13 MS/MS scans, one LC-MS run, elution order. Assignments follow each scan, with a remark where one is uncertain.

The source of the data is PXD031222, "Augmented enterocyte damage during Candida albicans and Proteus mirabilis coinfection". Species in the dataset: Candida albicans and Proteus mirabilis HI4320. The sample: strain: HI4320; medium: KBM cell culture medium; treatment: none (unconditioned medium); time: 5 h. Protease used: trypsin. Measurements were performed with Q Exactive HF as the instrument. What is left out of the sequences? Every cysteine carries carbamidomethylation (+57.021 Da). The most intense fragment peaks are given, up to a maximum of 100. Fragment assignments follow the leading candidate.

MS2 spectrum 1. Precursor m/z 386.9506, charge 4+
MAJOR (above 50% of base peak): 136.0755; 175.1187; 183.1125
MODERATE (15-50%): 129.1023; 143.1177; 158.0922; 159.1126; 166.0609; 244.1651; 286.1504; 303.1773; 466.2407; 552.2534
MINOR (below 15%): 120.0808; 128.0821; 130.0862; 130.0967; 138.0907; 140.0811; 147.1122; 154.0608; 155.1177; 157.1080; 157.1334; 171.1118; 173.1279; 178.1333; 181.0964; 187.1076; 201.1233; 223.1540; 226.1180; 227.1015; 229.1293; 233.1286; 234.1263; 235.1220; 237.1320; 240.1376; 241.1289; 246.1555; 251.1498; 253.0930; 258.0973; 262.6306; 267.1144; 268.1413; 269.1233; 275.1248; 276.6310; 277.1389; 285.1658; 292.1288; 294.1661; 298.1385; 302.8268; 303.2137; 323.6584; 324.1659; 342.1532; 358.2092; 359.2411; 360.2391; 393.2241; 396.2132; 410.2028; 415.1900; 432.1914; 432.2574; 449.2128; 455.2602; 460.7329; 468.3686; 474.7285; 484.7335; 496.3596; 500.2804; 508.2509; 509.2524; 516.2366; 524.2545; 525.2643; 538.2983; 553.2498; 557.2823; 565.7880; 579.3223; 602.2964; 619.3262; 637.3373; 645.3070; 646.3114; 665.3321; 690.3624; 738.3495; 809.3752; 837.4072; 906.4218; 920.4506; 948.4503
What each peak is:
  175.1187 y1
  303.1773 y2
  466.2407 y3
  579.3223 y4
  565.7880 y8²⁺
  157.1080 y1-H2O
  158.0922 y1-NH3
  285.1658 y2-H2O
  286.1504 y2-NH3
  449.2128 y3-NH3
  298.1385 b3-H2O
  690.3624 b6-H2O
  948.4503 b8-H2O
  474.7285 b8-H2O²⁺
  201.1233 a2
  324.1659 int(SVH)
  415.1900 int(REE)
  552.2534 int(HREE)
  136.0755 imm. Y
Putative peptide: EVSVHREEIYQR, probability 0.99

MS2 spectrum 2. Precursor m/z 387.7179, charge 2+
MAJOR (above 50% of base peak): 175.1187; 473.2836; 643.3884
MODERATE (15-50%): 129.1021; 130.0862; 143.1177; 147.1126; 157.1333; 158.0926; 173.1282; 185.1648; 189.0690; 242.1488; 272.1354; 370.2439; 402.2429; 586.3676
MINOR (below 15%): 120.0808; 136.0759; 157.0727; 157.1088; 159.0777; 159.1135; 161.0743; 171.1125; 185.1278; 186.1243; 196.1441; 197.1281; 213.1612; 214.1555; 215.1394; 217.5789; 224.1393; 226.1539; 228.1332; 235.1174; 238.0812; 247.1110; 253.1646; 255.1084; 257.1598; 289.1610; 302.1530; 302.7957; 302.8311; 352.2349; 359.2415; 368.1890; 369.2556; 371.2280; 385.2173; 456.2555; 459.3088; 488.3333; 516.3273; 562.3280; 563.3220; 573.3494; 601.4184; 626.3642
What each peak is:
  175.1187 y1
  289.1610 y2
  402.2429 y3
  473.2836 y4
  586.3676 y5
  643.3884 y6
  189.0690 b2
  302.1530 b3
  157.1088 y1-H2O
  158.0926 y1-NH3
  272.1354 y2-NH3
  385.2173 y3-NH3
  456.2555 y4-NH3
  626.3642 y6-NH3
  161.0743 a2
  143.1177 int(GI-CO)
  157.1333 int(IA-CO)
  171.1125 int(GI)
  185.1278 int(IA)
  228.1332 int(LN)
  242.1488 int(GIA)
Putative peptide: MGIALNR, probability 0.99

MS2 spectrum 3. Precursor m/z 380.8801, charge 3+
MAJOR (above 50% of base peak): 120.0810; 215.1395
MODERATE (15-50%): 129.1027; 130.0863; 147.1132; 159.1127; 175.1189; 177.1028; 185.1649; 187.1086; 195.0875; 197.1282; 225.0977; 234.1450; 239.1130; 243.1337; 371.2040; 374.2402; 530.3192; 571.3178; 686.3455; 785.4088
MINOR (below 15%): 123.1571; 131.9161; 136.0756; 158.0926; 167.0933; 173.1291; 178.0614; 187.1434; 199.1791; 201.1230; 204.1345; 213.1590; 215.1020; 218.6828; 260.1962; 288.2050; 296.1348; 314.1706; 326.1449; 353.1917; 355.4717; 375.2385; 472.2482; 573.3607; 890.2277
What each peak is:
  147.1132 y1
  234.1450 y2
  371.2040 y3
  472.2482 y4
  571.3178 y5
  686.3455 y6
  785.4088 y7
  243.1337 b2
  129.1027 y1-H2O
  130.0863 y1-NH3
  353.1917 y3-H2O
  177.1028 y3-H2O²⁺
  215.1395 a2
  314.1706 int(VDV)
  326.1449 int(THS)
Putative peptide: IEIVDVTHSK, probability 0.99

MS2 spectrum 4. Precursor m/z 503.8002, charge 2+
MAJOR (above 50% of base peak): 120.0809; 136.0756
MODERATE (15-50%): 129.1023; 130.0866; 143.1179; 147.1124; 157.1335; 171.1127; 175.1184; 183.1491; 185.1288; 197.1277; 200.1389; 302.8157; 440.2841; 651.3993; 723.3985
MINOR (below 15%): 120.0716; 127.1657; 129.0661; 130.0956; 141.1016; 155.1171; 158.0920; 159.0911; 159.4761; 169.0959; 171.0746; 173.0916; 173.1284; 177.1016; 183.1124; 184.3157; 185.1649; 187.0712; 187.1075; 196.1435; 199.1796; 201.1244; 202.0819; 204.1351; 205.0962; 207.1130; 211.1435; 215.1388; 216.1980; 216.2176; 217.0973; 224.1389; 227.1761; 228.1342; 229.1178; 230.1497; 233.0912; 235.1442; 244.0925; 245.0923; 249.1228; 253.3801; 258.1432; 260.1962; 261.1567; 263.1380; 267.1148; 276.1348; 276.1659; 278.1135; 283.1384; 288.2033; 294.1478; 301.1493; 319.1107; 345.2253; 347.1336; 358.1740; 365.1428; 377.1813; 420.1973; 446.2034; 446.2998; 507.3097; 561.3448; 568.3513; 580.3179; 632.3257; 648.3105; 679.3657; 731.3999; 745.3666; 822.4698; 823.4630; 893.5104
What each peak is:
  147.1124 y1
  260.1962 y2
  446.2998 y4
  723.3985 y6
  822.4698 y7
  893.5104 y8
  185.1288 b2
  129.1023 y1-H2O
  130.0866 y1-NH3
  215.1388 y4-NH3²⁺
  157.1335 a2
  283.1384 int(NSV-H2O)
  301.1493 int(NSV)
  347.1336 int(YNS-H2O)
  365.1428 int(YNS)
  377.1813 int(VYN)
  136.0756 imm. Y
Putative peptide: IAVYNSVIK, probability 0.99

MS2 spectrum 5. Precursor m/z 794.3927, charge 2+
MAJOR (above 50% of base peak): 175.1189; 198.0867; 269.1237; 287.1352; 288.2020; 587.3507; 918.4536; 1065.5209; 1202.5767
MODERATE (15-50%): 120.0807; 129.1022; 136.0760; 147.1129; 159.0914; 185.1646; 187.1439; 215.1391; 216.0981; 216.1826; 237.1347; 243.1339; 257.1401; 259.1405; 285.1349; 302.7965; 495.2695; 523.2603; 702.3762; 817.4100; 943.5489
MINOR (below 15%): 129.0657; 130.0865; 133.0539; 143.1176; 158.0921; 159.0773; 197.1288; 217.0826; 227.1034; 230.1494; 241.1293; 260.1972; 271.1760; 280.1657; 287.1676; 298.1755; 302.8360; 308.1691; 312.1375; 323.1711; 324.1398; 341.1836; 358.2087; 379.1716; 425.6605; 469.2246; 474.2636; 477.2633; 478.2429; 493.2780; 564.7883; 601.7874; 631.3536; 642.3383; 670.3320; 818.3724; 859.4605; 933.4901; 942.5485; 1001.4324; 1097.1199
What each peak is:
  175.1189 y1
  288.2020 y2
  474.2636 y4
  587.3507 y5
  702.3762 y6
  817.4100 y7
  918.4536 y8
  1065.5209 y9
  1202.5767 y10
  601.7874 y10²⁺
  129.0657 b2
  216.0981 b3
  287.1352 b4
  523.2603 b6
  670.3320 b7
  1001.4324 b10
  158.0921 y1-NH3
  271.1760 y2-NH3
  198.0867 b3-H2O
  269.1237 b4-H2O
  259.1405 a4
  495.2695 a6
  642.3383 a7
  159.0773 int(SA)
  215.1391 int(EL-CO)
  217.0826 int(TD)
  237.1347 int(VH)
  243.1339 int(EL)
  257.1401 int(HF-CO)
  285.1349 int(HF)
  308.1691 int(AVH)
  120.0807 imm. F
Putative peptide: AGSAVHFTDDLGELR, probability 0.99

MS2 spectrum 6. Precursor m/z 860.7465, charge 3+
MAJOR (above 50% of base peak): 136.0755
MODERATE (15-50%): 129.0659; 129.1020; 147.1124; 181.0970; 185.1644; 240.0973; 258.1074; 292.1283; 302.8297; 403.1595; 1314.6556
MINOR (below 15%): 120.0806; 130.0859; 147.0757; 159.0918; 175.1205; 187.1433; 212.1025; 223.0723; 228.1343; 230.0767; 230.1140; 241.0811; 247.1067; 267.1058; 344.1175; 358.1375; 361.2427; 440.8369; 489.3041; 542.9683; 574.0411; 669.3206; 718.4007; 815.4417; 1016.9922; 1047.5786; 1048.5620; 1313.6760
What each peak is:
  147.1124 y1
  361.2427 y3
  489.3041 y5
  718.4007 y7
  1047.5786 y10
  1313.6760 y12
  258.1074 b2
  129.1020 y1-H2O
  130.0859 y1-NH3
  240.0973 b2-H2O
  241.0811 b2-NH3
  403.1595 b3-H2O
  230.1140 a2
  129.0659 int(GA)
  228.1343 int(NL)
  230.0767 int(ND)
  267.1058 int(HE)
  292.1283 int(QY)
  344.1175 int(NDN)
  136.0755 imm. Y
Putative peptide: EQYQYNDNLVHESLETQGATIK, probability 0.90

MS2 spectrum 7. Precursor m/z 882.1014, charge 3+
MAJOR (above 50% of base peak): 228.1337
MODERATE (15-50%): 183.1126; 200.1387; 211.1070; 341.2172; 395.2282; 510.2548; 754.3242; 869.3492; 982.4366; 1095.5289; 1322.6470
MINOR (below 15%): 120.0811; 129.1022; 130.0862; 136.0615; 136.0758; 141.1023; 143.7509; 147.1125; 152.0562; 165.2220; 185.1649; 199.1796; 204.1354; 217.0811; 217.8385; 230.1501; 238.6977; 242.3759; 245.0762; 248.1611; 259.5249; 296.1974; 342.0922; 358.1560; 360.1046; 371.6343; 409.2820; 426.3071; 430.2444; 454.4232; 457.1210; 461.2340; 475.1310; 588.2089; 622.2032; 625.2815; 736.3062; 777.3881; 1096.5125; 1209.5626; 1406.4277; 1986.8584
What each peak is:
  147.1125 y1
  1095.5289 y20²⁺
  228.1337 b2
  341.2172 b3
  129.1022 y1-H2O
  130.0862 y1-NH3
  211.1070 b2-NH3
  200.1387 a2
  1322.6470 parent²⁺
  120.0811 imm. F
  136.0758 imm. Y
Putative peptide: LNINTDIAKGTKFDSYEGSNTNNK, probability 0.60; alternatively other, probability 0.40

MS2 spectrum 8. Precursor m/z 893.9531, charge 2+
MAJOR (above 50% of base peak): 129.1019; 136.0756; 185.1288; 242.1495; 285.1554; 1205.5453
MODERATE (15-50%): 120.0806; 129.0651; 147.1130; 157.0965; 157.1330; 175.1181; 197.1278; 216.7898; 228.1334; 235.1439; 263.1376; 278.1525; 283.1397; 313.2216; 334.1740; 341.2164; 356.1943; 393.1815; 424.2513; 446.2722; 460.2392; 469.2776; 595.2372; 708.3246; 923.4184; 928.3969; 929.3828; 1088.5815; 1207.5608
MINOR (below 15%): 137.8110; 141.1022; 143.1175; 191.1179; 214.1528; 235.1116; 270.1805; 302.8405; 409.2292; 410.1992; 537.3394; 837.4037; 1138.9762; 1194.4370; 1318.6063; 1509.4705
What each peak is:
  147.1130 y1
  278.1525 y2
  393.1815 y3
  595.2372 y5
  708.3246 y6
  923.4184 y8
  1205.5453 y11
  185.1288 b2
  242.1495 b3
  341.2164 b4
  469.2776 b5
  129.1019 y1-H2O
  157.1330 a2
  214.1528 a3
  313.2216 a4
  270.1805 int(LGV)
  283.1397 int(PAN)
  285.1554 int(GVQ)
Putative peptide: ALGVQLPANSQLSDDMK, probability 0.99

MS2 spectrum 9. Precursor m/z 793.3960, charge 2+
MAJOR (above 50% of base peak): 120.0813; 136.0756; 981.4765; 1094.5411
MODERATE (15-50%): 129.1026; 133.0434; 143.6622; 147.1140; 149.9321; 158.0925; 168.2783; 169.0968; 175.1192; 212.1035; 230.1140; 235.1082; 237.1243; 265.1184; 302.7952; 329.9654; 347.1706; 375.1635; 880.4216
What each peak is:
  175.1192 y1
  880.4216 y8
  981.4765 y9
  1094.5411 y10
  230.1140 b3
  158.0925 y1-NH3
  212.1035 b3-H2O
  375.1635 b4-H2O
  237.1243 int(TY-CO)
  265.1184 int(TY)
  120.0813 imm. F
  136.0756 imm. Y
Putative peptide: GATYVITGDVTEFGR, probability 0.90

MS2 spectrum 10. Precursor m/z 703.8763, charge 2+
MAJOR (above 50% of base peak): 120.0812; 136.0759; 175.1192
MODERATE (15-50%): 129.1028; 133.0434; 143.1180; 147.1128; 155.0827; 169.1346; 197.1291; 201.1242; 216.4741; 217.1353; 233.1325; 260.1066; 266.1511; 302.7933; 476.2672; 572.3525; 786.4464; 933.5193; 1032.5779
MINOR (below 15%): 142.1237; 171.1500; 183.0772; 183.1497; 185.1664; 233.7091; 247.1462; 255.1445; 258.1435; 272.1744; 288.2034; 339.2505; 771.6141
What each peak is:
  175.1192 y1
  288.2034 y2
  572.3525 y5
  786.4464 y7
  933.5193 y8
  1032.5779 y9
  197.1291 b2-H2O
  120.0812 imm. F
  133.0434 imm. C(cam)
Putative peptide: LTCVFVDNGLLR, probability 0.99

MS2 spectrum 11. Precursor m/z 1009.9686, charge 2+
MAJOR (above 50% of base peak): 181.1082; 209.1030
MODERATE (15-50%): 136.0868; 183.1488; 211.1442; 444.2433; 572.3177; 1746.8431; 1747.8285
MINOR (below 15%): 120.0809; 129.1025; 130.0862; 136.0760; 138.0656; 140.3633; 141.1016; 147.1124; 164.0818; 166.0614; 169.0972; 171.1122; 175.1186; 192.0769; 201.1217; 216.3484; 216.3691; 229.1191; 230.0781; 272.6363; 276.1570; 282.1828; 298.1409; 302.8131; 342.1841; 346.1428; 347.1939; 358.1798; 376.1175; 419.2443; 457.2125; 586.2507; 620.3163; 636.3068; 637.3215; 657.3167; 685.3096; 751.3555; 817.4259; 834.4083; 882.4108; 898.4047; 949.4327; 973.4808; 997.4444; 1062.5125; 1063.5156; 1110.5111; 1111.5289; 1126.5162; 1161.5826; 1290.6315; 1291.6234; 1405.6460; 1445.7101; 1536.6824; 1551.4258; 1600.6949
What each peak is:
  175.1186 y1
  620.3163 y5
  882.4108 y7
  997.4444 y8
  1600.6949 y13
  209.1030 b2
  419.2443 b4
  1746.8431 y15-CH4SO
  181.1082 a2
  282.1828 int(API)
  358.1798 int(PIM[Oxidation])
  120.0809 imm. F
Putative peptide: HAPIM[Oxidation]DEVLDFDTVMNR, probability 0.85; alternatively other, probability 0.15

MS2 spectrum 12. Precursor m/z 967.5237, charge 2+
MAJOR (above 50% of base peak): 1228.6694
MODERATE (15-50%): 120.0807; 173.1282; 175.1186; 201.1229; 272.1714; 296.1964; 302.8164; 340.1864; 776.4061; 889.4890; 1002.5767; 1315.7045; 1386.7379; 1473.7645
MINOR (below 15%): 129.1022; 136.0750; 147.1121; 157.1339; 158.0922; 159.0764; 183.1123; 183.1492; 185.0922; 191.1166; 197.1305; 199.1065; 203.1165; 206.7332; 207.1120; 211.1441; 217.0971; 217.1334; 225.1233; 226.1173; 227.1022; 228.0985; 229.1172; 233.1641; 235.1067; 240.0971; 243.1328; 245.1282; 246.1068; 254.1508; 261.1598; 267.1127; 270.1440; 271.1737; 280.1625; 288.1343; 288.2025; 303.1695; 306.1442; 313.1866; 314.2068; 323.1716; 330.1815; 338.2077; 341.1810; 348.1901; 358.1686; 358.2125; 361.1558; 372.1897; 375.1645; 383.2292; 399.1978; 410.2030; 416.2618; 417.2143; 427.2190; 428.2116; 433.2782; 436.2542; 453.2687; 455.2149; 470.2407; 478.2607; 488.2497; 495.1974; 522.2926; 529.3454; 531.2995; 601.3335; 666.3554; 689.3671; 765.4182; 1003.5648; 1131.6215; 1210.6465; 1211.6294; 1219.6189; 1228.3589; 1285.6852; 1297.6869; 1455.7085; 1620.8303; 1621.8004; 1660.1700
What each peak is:
  175.1186 y1
  288.2025 y2
  416.2618 y3
  529.3454 y4
  689.3671 y5
  776.4061 y6
  889.4890 y7
  1002.5767 y8
  1131.6215 y9
  1228.6694 y10
  1315.7045 y11
  1386.7379 y12
  1473.7645 y13
  1620.8303 y14
  201.1229 b2
  314.2068 b3
  158.0922 y1-NH3
  271.1737 y2-NH3
  1210.6465 y10-H2O
  1211.6294 y10-NH3
  1297.6869 y11-H2O
  183.1123 b2-H2O
  296.1964 b3-H2O
  601.3335 b6-H2O
  173.1282 a2
  159.0764 int(SA)
  185.0922 int(SP)
  199.1065 int(PE-CO)
  207.1120 int(FS-CO)
  217.0971 int(FS-H2O)
  225.1233 int(EL-H2O)
  227.1022 int(PE)
  228.0985 int(SAS-H2O)
  233.1641 int(LF-CO)
  235.1067 int(FS)
  243.1328 int(EL)
  246.1068 int(SAS)
  261.1598 int(LF)
  288.1343 int(FSA-H2O)
  306.1442 int(FSA)
  330.1815 int(SLF-H2O)
  340.1864 int(PEL)
  348.1901 int(SLF)
  361.1558 int(LSC)
  427.2190 int(SPEL)
  453.2687 int(PELL)
  120.0807 imm. F
Putative peptide: LSLFSASPELLSCIQLR, probability 0.99

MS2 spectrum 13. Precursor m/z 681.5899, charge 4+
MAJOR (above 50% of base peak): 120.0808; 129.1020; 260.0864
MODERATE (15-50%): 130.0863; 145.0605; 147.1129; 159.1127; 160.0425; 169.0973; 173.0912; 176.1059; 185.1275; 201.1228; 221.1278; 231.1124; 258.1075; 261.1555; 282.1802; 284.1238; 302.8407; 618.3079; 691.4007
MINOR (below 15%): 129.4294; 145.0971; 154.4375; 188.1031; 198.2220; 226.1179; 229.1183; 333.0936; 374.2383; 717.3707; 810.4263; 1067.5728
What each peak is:
  147.1129 y1
  261.1555 y2
  374.2383 y3
  618.3079 y5
  717.3707 y6
  145.0605 b2
  260.0864 b3
  129.1020 y1-H2O
  130.0863 y1-NH3
  282.1802 int(PAI)
  284.1238 int(DPA)
  120.0808 imm. F
Putative peptide: SGDIDPAIVFHLHDTLGMSVEDINK, probability 0.90